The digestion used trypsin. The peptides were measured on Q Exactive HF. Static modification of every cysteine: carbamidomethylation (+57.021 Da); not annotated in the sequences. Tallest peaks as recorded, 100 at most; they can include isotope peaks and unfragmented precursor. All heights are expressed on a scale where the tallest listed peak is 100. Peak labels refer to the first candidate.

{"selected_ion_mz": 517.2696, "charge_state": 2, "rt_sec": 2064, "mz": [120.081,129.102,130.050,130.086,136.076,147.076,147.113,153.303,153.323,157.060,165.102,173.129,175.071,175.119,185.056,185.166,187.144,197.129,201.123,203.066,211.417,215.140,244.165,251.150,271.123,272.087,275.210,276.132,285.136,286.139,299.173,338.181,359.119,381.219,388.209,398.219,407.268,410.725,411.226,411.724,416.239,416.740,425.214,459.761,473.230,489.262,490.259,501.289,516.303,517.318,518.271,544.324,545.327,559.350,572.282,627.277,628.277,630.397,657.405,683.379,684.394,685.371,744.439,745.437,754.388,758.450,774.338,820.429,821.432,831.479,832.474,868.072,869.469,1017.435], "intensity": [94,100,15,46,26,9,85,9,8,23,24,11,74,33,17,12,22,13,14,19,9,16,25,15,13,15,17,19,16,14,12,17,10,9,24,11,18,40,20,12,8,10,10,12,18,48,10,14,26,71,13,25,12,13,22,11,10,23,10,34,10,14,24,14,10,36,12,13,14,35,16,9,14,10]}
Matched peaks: y1 +K = 147.113 | y3 +FI = 407.268 | y4 +H = 544.324 | y5 +L = 657.405 | y6 +S = 744.439 | y7 +S = 831.479 | y7(2+) = 416.239 | y8(2+) +S = 459.761 | b2 +DS = 203.066 | b6 = 627.277 | b7 +F = 774.338 | y1-H2O = 129.102 | y1-NH3 = 130.086 | b2-H2O = 185.056 | b3-H2O = 272.087 | b4-H2O = 359.119 | a2 = 175.071 | internal-SLH = 338.181 | internal-LHF = 398.219 | internal-SSLH = 425.214 | immonium F = 120.081 | y4 13C = 545.327 | y6 13C = 745.437
Putative peptide: DSSSLHFIK
Est. probability: 99%
Modified residues: none
Mass error: +0.6 ppm
Explained intensity: 42%
Cleavages seen: 8 of 8
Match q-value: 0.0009
Neutral mass: 1032.525 Da
Residues whose order the peaks leave open: none